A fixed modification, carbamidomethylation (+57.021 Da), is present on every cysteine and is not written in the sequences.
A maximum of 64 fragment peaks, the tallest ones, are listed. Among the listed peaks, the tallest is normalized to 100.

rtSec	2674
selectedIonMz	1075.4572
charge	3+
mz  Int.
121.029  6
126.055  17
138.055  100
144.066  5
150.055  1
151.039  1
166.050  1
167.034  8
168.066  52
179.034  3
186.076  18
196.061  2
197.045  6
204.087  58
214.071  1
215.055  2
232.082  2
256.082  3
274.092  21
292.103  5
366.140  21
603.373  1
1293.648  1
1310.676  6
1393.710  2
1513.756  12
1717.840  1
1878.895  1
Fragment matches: nothing assigned
Ranked matches: none found
Observed mass: 3223.350 Da

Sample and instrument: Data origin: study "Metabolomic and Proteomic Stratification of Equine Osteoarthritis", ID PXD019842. Sample species: Equus caballus. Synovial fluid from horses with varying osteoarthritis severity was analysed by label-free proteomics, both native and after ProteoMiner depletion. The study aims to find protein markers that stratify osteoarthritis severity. Conditions of this sample: material: synovial fluid; extract: native (no depletion). The proteins underwent trypsin digestion. Acquisition was done on Q Exactive.